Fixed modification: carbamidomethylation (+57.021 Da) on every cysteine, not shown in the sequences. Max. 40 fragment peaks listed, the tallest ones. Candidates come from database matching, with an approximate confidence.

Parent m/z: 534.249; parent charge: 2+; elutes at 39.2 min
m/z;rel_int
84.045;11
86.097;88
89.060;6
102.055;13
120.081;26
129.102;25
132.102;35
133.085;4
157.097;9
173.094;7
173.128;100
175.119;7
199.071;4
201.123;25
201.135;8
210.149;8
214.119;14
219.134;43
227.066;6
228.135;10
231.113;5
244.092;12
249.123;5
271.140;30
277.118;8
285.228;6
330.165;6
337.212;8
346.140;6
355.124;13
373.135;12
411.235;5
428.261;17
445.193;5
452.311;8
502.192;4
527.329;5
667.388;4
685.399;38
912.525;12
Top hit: SIEDQFESI - secure
Modifications: none
Theoretical neutral mass: 1066.4819 Da
Share of listed intensity explained: 61%
Backbone bonds with an ion: 5 of 8
Measured neutral mass: 1066.483 Da
Residues the ladder does not order: S1-I2, Q5-E7
Interpreted peaks:
173.128  a2
86.097  L/I immonium
219.134  y2
132.102  y1
120.081  F immonium
201.123  b2
102.055  E immonium
355.124  int(EDQ-18)
373.135  int(EDQ)
244.092  int(DQ)
84.045  E-18 immonium
277.118  int(FE)
330.165  b3
249.123  int(FE-28)
445.193  b4

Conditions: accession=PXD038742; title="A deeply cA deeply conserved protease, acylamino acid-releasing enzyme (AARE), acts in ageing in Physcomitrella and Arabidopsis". The sample: organism: Physcomitrella patens. Cleaved with trypsin. Data acquired on Q Exactive.